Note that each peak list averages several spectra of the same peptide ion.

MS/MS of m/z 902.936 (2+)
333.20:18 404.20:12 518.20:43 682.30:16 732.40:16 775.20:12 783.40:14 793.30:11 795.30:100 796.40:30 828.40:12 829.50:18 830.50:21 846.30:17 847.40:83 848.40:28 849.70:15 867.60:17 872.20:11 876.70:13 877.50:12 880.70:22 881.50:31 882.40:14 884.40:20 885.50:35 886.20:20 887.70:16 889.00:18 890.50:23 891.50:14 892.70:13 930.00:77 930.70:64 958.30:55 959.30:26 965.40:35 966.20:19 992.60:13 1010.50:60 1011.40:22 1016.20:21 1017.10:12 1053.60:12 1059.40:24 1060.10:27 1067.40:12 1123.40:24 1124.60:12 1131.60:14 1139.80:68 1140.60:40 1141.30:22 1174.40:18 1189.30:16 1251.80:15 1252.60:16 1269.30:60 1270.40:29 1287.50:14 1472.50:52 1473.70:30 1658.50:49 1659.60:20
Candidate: Q[Gln->pyro-Glu]QWQQLYDTLNAWK, confident, 99%
Molecular formula: C84H117N21O24; Explained intensity: 43%; Order not shown by the fragments: Q1-Q2, W3-Q5
Matched peaks: 333.20: y2, 404.20: y3, 518.20: y4, 732.40: y6, 847.40: y7, 1010.50: y8, 1123.40: y9, 783.40: y12 2+, 682.30: b5, 795.30: b6, 958.30: b7, 1174.40: b9, 1287.50: b10, 1472.50: b12, 1658.50: b13, 796.40: b6 M+1, 848.40: y7 M+1, 959.30: b7 M+1, 1011.40: y8 M+1, 1124.60: y9 M+1, 1473.70: b12 M+1, 1659.60: b13 M+1

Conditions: Origin (species): Rattus norvegicus. Fragmentation used: CID. Low-resolution MS/MS; allow 0.5 m/z on fragment masses.